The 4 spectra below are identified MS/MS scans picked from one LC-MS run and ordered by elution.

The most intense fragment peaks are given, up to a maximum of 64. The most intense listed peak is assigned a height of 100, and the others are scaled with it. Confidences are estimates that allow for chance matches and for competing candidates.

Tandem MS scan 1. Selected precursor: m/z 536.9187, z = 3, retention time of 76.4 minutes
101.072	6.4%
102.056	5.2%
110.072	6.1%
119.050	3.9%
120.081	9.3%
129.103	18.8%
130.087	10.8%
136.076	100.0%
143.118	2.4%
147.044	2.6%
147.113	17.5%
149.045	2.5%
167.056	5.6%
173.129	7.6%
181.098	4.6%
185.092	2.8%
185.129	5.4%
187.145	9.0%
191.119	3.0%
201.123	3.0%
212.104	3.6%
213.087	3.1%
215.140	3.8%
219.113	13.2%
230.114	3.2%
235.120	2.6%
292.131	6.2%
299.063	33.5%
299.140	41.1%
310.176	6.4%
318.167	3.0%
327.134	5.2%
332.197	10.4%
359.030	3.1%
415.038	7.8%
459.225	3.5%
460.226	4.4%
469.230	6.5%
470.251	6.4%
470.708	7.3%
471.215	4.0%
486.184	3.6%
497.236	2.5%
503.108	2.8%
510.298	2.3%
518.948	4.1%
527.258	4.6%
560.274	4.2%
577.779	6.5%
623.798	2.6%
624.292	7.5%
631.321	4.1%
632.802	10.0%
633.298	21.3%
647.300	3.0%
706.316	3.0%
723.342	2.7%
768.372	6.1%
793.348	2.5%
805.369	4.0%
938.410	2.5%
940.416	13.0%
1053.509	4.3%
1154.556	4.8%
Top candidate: YYQTIGN[Deamidated]HASYYK [99%]
Theoretical neutral mass: 1607.7256 Da
Intensity explained: 62%
Protein match: 26S proteasome non-ATPase regulatory subunit 13 (PSMD13, Q9UNM6)
Protein's organism: Homo sapiens
Assignments: y1 at 147.113, y2 at 310.176, y4 at 560.274, y5 at 631.321, y6 at 768.372, y8 at 940.416, y8++ at 470.708, y9 at 1053.509, y9++ at 527.258, y10 at 1154.556, y10++ at 577.779, y12++ at 723.342, b2 at 327.134, y1-H2O at 129.103, y1-NH3 at 130.087, y11-H2O++ at 632.802, y11-NH3++ at 633.298, a2 at 299.140, internal-TI-CO at 187.145, internal-QT-H2O at 212.104, internal-TI at 215.140, internal-QT at 230.114, internal-YQ at 292.131, imm. Q at 101.072, imm. H at 110.072, imm. Y at 136.076

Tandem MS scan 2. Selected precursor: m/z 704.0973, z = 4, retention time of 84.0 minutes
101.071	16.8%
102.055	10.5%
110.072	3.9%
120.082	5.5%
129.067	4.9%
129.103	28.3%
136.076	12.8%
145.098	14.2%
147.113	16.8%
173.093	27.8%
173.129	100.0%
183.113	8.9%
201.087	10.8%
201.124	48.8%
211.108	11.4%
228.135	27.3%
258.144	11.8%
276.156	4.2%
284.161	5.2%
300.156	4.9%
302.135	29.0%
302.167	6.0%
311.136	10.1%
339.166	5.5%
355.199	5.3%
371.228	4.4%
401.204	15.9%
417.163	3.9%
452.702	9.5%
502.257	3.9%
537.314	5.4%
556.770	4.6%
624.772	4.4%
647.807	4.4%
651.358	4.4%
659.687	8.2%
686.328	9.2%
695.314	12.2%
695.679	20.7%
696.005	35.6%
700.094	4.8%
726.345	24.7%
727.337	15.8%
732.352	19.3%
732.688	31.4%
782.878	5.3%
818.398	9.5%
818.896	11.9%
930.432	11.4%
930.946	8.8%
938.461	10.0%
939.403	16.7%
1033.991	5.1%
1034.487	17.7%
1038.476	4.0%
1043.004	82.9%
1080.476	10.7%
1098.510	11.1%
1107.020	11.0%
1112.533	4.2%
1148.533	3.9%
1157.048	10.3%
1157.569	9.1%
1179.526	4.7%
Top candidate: TVTAEVQPQC[Carbamidomethyl]GRAVGFSSGTENPHGVK [90%]
Theoretical neutral mass: 2812.3562 Da
Intensity explained: 63%
Protein match: Prolyl 3-hydroxylase 1 (P3H1, Q32P28)
Protein's organism: Homo sapiens
Assignments: y1 at 147.113, y5 at 537.314, y6 at 651.358, y9 at 938.461, y11 at 1112.533, y11++ at 556.770, y18++ at 930.432, y20++ at 1043.004, y20+++ at 695.679, y21++ at 1107.020, b2 at 201.124, b3 at 302.167, b5 at 502.257, y1-H2O at 129.103, y20-H2O++ at 1033.991, y20-NH3++ at 1034.487, y21-NH3++ at 1098.510, b2-H2O at 183.113, b3-H2O at 284.161, b4-H2O at 355.199, a2 at 173.129, internal-TA-CO at 145.098, internal-TA at 173.093, internal-AE at 201.087, internal-VQ at 228.135, internal-AEV at 300.156, internal-TAE at 302.135, internal-VTAE at 401.204, imm. Q at 101.071, imm. E at 102.055, imm. H at 110.072, imm. F at 120.082

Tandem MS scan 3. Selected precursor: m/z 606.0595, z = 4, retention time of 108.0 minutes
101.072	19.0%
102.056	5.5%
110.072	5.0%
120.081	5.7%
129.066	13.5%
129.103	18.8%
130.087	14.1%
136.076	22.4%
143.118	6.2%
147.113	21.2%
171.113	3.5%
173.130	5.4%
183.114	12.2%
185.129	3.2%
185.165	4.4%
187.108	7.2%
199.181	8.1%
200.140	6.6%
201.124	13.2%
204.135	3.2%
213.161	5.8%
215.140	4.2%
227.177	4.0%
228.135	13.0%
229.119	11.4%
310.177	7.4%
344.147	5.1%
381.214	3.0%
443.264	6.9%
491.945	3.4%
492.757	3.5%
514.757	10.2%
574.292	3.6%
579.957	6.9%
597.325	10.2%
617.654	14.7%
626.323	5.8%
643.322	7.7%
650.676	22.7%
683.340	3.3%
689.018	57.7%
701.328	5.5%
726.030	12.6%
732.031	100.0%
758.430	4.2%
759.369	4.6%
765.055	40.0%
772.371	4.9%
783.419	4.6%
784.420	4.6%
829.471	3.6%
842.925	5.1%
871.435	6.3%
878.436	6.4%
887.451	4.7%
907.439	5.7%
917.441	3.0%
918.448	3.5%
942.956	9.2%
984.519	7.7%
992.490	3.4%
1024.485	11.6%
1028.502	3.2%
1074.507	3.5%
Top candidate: GAVEDVISRNEIQGRSAEEAYK [90%]
Theoretical neutral mass: 2420.1932 Da
Intensity explained: 69%
Protein match: NF-kappa-B-repressing factor (NKRF, O15226)
Protein's organism: Homo sapiens
Assignments: y1 at 147.113, y2 at 310.177, y3 at 381.214, y11++ at 626.323, y15+++ at 579.957, y16+++ at 617.654, y17+++ at 650.676, y18+++ at 689.018, y19+++ at 732.031, y20+++ at 765.055, b2 at 129.066, b3 at 228.135, y1-H2O at 129.103, y1-NH3 at 130.087, y9-H2O at 992.490, a2 at 101.072, a3 at 200.140, internal-AV-CO at 143.118, internal-AV at 171.113, internal-IS-CO at 173.130, internal-IS-H2O at 183.114, internal-VI-CO at 185.165, internal-IS at 201.124, internal-VI at 213.161, internal-VE at 229.119, internal-VED at 344.147, imm. E at 102.056, imm. Y at 136.076

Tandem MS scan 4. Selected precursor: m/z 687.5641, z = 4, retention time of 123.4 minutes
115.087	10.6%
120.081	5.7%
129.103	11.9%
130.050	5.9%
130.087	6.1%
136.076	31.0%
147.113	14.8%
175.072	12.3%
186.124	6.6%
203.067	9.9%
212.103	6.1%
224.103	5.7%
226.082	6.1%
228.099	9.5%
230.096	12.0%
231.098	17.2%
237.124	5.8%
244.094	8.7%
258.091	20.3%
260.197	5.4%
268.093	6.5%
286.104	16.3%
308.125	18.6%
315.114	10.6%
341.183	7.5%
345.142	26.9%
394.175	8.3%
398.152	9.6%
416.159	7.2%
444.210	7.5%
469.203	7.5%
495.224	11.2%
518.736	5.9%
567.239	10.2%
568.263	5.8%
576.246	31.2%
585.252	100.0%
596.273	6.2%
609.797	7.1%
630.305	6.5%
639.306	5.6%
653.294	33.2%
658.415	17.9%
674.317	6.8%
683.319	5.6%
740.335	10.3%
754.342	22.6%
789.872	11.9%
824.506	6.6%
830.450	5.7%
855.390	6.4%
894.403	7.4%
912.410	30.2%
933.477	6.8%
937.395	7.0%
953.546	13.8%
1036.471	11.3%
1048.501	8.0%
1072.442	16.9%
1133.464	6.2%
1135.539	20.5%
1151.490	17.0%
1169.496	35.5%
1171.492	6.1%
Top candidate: DSTQDSFRVVTENVPC[Carbamidomethyl]GTTGTTC[Carbamidomethyl]SK [99%]
Theoretical neutral mass: 2746.2174 Da
Intensity explained: 73%
Protein match: Mucin-5AC (MUC5AC, P98088)
Protein's organism: Homo sapiens
Assignments: y1 at 147.113, y3 at 394.175, y4 at 495.224, y5 at 596.273, y6 at 653.294, y7 at 754.342, y8 at 855.390, y9 at 912.410, y10 at 1072.442, y11 at 1169.496, y11++ at 585.252, b2 at 203.067, b8 at 937.395, b8++ at 469.203, b9 at 1036.471, b9++ at 518.736, b10 at 1135.539, b12++ at 683.319, b13++ at 740.335, b14++ at 789.872, y1-H2O at 129.103, y1-NH3 at 130.087, y9-H2O at 894.403, y11-H2O at 1151.490, y11-H2O++ at 576.246, y19-H2O++ at 1048.501, b3-H2O at 286.104, b11-H2O++ at 609.797, b12-H2O++ at 674.317, a2 at 175.072, internal-PC[Carbamidomethyl]-CO at 230.096, internal-TE at 231.098, internal-QD at 244.094, internal-PC[Carbamidomethyl] at 258.091, internal-PC[Carbamidomethyl]G at 315.114, internal-TQD at 345.142, internal-PC[Carbamidomethyl]GT at 416.159, internal-VTEN at 444.210, imm. F at 120.081

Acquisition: Species sampled: Homo sapiens. The protein sample was treated with trypsin for digestion. Fragmentation | HCD.